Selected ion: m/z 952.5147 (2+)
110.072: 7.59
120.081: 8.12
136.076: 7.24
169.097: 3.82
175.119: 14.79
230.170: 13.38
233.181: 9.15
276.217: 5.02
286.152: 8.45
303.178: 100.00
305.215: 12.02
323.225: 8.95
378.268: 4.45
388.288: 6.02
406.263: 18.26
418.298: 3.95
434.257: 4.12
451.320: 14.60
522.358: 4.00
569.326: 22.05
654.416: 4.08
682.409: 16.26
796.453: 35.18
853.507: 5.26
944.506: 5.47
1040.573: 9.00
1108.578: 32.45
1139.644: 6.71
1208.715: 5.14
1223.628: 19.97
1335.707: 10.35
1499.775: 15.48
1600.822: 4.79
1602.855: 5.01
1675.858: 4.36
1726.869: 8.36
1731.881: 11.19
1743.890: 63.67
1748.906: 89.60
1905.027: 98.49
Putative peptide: [TMTpro]-TYINPFVSFLDQR
Conf.: 0.70
Other contenders: [TMTpro]-TYINPFVSFIDQR - 0.30
Leucine and isoleucine cannot be told apart here.
Peak identities, assuming the first: 303.178 y2; 796.453 b4; 1108.578 y9; 569.326 b2; 406.263 b1; 682.409 b3; 175.119 y1; 305.215 cleaved tag; 1335.707 y11; 1040.573 b6; 286.152 y2-17; 120.081 imm F; 136.076 imm Y; 1139.644 b7; 378.268 a1; 654.416 a3

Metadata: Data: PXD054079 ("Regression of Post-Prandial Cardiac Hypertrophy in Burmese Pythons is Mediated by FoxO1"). Sample: Python bivittatus. Sample details: material: heart ventricle tissue; mixed: pooled feeding timepoints (TMT multiplex). Digestion was done with trypsin. Instrument of acquisition: Q Exactive HF-X. The software merged each recognised isotope cluster into one peak at charge 1.